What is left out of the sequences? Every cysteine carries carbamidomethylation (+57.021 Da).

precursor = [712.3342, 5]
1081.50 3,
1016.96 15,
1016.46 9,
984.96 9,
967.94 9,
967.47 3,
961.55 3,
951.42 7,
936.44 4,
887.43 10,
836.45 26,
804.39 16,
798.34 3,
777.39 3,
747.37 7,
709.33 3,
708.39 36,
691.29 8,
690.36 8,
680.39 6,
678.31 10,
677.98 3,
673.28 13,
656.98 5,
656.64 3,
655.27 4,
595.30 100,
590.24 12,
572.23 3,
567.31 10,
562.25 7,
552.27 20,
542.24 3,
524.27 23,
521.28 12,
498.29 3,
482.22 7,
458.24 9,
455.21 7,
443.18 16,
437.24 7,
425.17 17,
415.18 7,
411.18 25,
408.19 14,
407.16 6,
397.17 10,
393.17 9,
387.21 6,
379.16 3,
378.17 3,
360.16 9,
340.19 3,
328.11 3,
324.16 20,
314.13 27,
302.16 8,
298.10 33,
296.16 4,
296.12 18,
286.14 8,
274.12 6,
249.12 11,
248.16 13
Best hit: HCILAIQPDTEFTPPELDASSFHM[+15.9949]GPELCTK - 0.99
Modifications: oxidation on M24; Calculated mass: 3556.6313 Da; Mass error: +0.9 ppm; Precursor neutral mass: 3556.635 Da
Interpreted peaks:
1081.50 3 unassigned,
1016.96 15 y18^2 iso1,
1016.46 9 y18^2,
984.96 9 unassigned,
967.94 9 y17^2,
967.47 3 unassigned,
961.55 3 unassigned,
951.42 7 y8,
936.44 4 unassigned,
887.43 10 y8-64,
836.45 26 b7,
804.39 16 y7,
798.34 3 y14^2,
777.39 3 unassigned,
747.37 7 y6,
709.33 3 unassigned,
708.39 36 b6,
691.29 8 int. PDTEFT,
690.36 8 unassigned,
680.39 6 a6,
678.31 10 unassigned,
677.98 3 y18^3,
673.28 13 unassigned,
656.98 5 unassigned,
656.64 3 unassigned,
655.27 4 unassigned,
595.30 100 b5,
590.24 12 int. PDTEF,
572.23 3 unassigned,
567.31 10 a5,
562.25 7 unassigned,
552.27 20 int. PPELD,
542.24 3 unassigned,
524.27 23 b4,
521.28 12 y4,
498.29 3 unassigned,
482.22 7 unassigned,
458.24 9 b8-18^2,
455.21 7 int. PELD,
443.18 16 int. PDTE,
437.24 7 int. PPEL,
425.17 17 unassigned,
415.18 7 unassigned,
411.18 25 b3,
408.19 14 y3,
407.16 6 unassigned,
397.17 10 unassigned,
393.17 9 b3-18,
387.21 6 int. CIL,
379.16 3 unassigned,
378.17 3 int. TEF,
360.16 9 int. TEF-18,
340.19 3 int. PEL,
328.11 3 unassigned,
324.16 20 int. PPE,
314.13 27 int. PDT,
302.16 8 unassigned,
298.10 33 b2,
296.16 4 int. TPP,
296.12 18 int. PDT-18,
286.14 8 unassigned,
274.12 6 int. CI,
249.12 11 int. FT,
248.16 13 y2

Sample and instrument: The protease here was trypsin. MS2 spectra: HCD, acquired on Q Exactive.